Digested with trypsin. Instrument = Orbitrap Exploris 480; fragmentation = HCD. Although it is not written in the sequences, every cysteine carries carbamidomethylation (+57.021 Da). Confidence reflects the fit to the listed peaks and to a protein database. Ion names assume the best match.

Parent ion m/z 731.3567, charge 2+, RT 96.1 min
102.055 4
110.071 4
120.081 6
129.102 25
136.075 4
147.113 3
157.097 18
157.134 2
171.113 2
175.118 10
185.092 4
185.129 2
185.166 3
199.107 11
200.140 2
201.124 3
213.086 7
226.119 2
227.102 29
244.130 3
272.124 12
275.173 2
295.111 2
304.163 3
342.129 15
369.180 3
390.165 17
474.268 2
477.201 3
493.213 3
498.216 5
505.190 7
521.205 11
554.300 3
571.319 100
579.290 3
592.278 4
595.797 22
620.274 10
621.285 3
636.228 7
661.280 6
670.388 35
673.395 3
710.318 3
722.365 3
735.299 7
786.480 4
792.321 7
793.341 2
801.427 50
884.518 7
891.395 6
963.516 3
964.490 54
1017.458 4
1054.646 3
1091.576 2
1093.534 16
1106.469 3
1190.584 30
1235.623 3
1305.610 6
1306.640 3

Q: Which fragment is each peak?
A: 175.118 = y1, 304.163 = y2, 474.268 = y4, 571.319 = y5, 670.388 = y6, 801.427 = y7, 964.490 = y8, 1093.534 = y9, 1190.584 = y10, 595.797 = y10 2+, 1305.610 = y11, 157.097 = b2, 272.124 = b3, 369.180 = b4, 498.216 = b5, 661.280 = b6, 792.321 = b7, 891.395 = b8, 129.102 = a2, 244.130 = a3, 171.113 = internal GL, 185.092 = internal DP-CO, 199.107 = internal PE-CO, 213.086 = internal DP, 227.102 = internal PE, 295.111 = internal YM, 342.129 = internal DPE, 390.165 = internal PEY, 505.190 = internal DPEY, 521.205 = internal PEYM, 620.274 = internal PEYMV, 102.055 = Imm-E, 136.075 = Imm-Y

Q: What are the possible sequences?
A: GVDPEYMVPGLER
Chance of being right: 0.99
Alternatives: nothing close

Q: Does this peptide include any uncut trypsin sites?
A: Zero missed sites.